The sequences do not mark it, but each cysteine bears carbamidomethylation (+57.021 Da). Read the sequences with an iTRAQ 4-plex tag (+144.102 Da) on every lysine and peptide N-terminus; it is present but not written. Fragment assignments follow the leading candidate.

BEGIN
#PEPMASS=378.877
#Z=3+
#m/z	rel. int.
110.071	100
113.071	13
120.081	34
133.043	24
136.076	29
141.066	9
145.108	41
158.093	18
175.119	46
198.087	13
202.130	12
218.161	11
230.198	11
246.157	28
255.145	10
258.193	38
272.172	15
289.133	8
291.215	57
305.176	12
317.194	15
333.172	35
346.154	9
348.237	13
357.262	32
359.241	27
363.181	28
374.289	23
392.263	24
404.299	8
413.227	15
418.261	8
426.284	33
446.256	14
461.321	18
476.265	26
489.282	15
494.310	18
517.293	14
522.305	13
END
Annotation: imm. H = 110.071 | imm. Y = 136.076 | whole tag = 145.108 | y1-NH3 = 158.093 | y1 = 175.119 | a1 = 218.161 | b1 = 246.157 | y2-NH3 = 289.133 | y3-NH3 = 346.154 | b2 = 359.241 | y3 = 363.181 | y4 = 476.265 | a3 = 494.310 | b3 = 522.305
Rank 1: TLYHLGMR
Assignment confidence: very high
Mods: only the fixed ones
Chemical formula: C48[13C]3H83N14[15N]O12S
Theoretical neutral mass: 1133.6137 Da
Share of listed intensity explained: 44%
Protein's organism: Mus musculus
Precursor neutral mass: 1133.609 Da

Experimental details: The biological material was derived from Mus musculus. The sample: material: sperm; itraq mix: Cmtm4 knockout and wild type. The proteins had been digested by trypsin. For these measurements the instrument was Q Exactive.